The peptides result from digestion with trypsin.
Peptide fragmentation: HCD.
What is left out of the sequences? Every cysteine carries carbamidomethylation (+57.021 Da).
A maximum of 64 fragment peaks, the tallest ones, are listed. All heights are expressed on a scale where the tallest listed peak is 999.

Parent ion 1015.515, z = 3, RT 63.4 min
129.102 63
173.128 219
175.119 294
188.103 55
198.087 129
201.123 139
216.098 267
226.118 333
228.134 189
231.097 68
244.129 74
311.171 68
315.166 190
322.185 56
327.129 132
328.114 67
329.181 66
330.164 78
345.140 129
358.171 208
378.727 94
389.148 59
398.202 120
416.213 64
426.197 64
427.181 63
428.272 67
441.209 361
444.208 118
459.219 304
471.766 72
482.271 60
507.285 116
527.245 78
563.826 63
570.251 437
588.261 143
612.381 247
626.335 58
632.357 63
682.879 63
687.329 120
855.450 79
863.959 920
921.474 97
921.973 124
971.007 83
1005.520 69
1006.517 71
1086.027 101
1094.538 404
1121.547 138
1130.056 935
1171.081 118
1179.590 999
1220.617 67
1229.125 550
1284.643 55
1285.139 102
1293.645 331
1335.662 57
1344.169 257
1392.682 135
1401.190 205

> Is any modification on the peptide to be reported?
Yes, the peptide is modified: carbamylation on the N-terminus.

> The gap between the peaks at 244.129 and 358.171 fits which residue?
The step is 114.042; asparagine (N) has residue mass 114.043 and matches it.

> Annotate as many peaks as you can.
175.119 -> y1 +R; 428.272 -> y3 +PR; 322.185 -> y5++ +NT; 378.727 -> y6++ +I; 471.766 -> y7++ +W; 507.285 -> y8++ +A; 563.826 -> y9++ +L; 632.357 -> y10++ +H; 682.879 -> y11++ +T; 863.959 -> y14++ +SQF; 921.474 -> y15++ +D; 971.007 -> y16++ +V; 1094.538 -> y18++ +CS; 1130.056 -> y19++ +A; 1179.590 -> y20++ +V; 1229.125 -> y21++ +V; 1293.645 -> y22++ +E; 1344.169 -> y23++ +T; 1401.190 -> y24++ +N; 244.129 -> b2 +[Carbamyl]-SI; 358.171 -> b3 +N; 459.219 -> b4 +T; 588.261 -> b5 +E; 687.329 -> b6 +V; 626.335 -> y5-NH3; 855.450 -> y14-NH3++; 1005.520 -> y17-H2O++; 1086.027 -> y18-NH3++; 1121.547 -> y19-NH3++; 1171.081 -> y20-NH3++; 1220.617 -> y21-NH3++; 1284.643 -> y22-H2O++; 1285.139 -> y22-NH3++; 1335.662 -> y23-NH3++; 1392.682 -> y24-NH3++; 226.118 -> b2-H2O; 441.209 -> b4-H2O; 570.251 -> b5-H2O; 188.103 -> int. NT-CO; 198.087 -> int. NT-H2O; 216.098 -> int. NT; 228.134 -> int. IN; 231.097 -> int. TE; 311.171 -> int. INT-H2O; 327.129 -> int. NTE-H2O; 329.181 -> int. INT; 330.164 -> int. TEV; 345.140 -> int. NTE; 444.208 -> int. NTEV; 921.973 -> y15++ iso1

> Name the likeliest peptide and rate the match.
#1 [Carbamyl]-SINTEVVACSVDSQFTHLAWINTPRR (0.90)

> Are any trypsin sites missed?
The number of missed sites is 1: after R25.

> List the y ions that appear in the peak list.
y1, y3, y5, y6, y7, y8, y9, y10, y11, y14, y15, y16, y18, y19, y20, y21, y22, y23 and y24.

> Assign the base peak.
The annotation at m/z 1179.590 is y20++, which stands for the last 20 residues (VACSVDSQFTHLAWINTPRR), charge 2+.